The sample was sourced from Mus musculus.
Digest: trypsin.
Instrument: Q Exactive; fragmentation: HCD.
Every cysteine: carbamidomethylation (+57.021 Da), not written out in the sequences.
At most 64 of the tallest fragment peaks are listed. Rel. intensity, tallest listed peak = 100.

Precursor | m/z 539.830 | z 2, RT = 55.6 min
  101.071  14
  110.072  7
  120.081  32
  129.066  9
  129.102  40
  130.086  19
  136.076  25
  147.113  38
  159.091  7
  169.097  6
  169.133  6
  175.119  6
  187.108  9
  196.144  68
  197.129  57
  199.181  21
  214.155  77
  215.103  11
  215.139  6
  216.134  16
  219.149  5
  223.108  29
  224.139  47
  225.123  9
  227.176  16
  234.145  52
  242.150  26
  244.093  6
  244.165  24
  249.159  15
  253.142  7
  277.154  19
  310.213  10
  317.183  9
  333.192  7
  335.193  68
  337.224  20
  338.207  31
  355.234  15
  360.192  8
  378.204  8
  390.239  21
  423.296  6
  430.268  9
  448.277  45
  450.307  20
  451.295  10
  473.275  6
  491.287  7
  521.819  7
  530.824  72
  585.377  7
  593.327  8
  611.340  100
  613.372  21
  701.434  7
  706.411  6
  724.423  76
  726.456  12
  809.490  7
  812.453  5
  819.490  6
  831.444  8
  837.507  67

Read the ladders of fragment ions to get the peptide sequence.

The neutral mass of the precursor (m/z 539.830, 2+) is 1077.645 Da.

Start at 19.018 (water plus a proton) and follow the y series from the C-terminus:
y1 147.113: +128.095 = K
y2 234.145: +87.032 = S
y3 335.193: +101.048 = T
y4 448.277: +113.084 = L/I
y5 611.340: +163.063 = Y
y6 724.423: +113.083 = L/I
y7 837.507: +113.084 = L/I
What remains between the final y ion and the whole peptide (MH+)? 241.15 = a gap consistent with L/I + Q

b series | from N-terminus | start H+ (1.007):
b2 242.150: +241.143 = a gap consistent with L/I + Q
b3 355.234: +113.084 = L/I

So far the sequence reads {241.143}LLYLTSK, with masses in place of the unread parts. L is written for L/I.

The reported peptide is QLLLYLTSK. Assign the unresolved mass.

241.143: QL, 241.143 by calculation
The peptide's calculated mass is 1077.643 Da.

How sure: 0.99
Ion assignments: 101.071 a1 | 129.102 y1-H2O | 130.086 y1-NH3 | 136.076 imm(Y) | 147.113 y1 | 197.129 int LT-H2O | 199.181 int LL-CO | 214.155 a2 | 215.139 int LT | 216.134 y2-H2O | 224.139 b2-H2O | 225.123 b2-NH3 | 227.176 int LL | 234.145 y2 | 242.150 b2 | 249.159 int LY-CO | 277.154 int LY | 317.183 y3-H2O | 335.193 y3 | 337.224 b3-H2O | 338.207 b3-NH3 | 355.234 b3 | 360.192 int YLT-H2O | 378.204 int YLT | 390.239 int LLY | 430.268 y4-H2O | 448.277 y4 | 450.307 b4-H2O | 451.295 b4-NH3 | 491.287 int LYLT | 530.824 p-H2O²⁺ | 593.327 y5-H2O | 611.340 y5 | 613.372 b5-H2O | 706.411 y6-H2O | 724.423 y6 | 726.456 b6-H2O | 819.490 y7-H2O | 837.507 y7